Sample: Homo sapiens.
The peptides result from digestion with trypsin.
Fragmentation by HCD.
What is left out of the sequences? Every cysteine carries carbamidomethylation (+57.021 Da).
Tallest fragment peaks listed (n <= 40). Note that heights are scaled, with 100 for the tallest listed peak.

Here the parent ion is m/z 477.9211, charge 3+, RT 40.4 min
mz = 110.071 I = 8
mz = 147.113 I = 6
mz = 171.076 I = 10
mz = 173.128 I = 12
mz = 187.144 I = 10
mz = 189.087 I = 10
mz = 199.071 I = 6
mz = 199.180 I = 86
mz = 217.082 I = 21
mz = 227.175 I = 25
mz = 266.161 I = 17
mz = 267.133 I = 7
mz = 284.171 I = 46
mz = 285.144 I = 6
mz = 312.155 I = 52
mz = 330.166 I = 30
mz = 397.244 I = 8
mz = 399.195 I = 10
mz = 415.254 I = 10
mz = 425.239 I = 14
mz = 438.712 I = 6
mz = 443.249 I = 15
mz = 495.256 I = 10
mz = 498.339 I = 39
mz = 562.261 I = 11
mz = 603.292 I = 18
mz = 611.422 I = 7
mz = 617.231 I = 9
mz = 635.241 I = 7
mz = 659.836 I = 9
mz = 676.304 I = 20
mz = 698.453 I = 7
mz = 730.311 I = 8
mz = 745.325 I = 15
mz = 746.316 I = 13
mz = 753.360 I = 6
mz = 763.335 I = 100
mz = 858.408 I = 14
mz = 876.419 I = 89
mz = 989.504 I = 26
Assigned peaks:
mz,ion
147.113,y1
284.171,y2
399.195,y3
562.261,y4
676.304,y5
763.335,y6
876.419,y7
438.712,y7 2+
989.504,y8
495.256,y8 2+
603.292,y10 2+
659.836,y11 2+
227.175,b2
443.249,b4
266.161,y2-H2O
745.325,y6-H2O
746.316,y6-NH3
858.408,y7-H2O
425.239,b4-H2O
199.180,a2
415.254,a4
189.087,internal-N(deam)T-CO
199.071,internal-N(deam)T-H2O
217.082,internal-N(deam)T
312.155,internal-LN(deam)T-H2O
330.166,internal-LN(deam)T
110.071,immonium H
First choice: ILN(deam)TILSNYDHK (confident, 99%)
Elemental formula: C64H102N16O21
Theoretical neutral mass: 1430.7405 Da
Source protein: Gamma-aminobutyric acid receptor subunit epsilon (GABRE, P78334)
Position in protein: 74-85
Species: Homo sapiens
Order not shown by the fragments: N3-T4